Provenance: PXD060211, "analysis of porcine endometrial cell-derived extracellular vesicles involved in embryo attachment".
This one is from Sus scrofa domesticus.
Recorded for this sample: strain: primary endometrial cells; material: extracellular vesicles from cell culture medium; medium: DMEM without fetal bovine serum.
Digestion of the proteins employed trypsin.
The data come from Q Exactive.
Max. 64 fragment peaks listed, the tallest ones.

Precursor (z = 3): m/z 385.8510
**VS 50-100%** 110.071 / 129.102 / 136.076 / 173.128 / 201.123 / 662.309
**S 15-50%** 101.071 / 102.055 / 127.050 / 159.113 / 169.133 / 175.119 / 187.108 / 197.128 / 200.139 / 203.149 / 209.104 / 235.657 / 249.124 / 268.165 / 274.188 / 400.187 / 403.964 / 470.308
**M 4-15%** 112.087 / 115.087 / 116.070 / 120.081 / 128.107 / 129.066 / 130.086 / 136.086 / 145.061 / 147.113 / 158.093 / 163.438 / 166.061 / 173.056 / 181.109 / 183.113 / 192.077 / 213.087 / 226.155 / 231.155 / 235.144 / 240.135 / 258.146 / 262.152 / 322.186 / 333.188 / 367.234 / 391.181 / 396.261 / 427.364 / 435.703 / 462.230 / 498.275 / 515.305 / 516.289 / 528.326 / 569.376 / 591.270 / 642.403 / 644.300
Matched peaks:
102.055: immonium E
110.071: immonium H
112.087: immonium R-NH3
145.061: a2
158.093: y1-NH3
173.056: b2
175.119: y1
258.146: a3
262.152: y2
322.186: LAH internal
333.188: y3
391.181: y7-H2O 2+
400.187: y7 2+
435.703: y8 2+
462.230: y4
591.270: y5
644.300: y6-H2O
662.309: y6
Leading candidate: GDLAHAEEASR
ID confidence: 99%
Molecular formula: C46H74N16O19; Theoretical neutral mass: 1154.5316 Da; Bonds covered: 9 of 10; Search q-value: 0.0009; Measured neutral mass: 1154.531 Da; Order taken from the database: G1-D2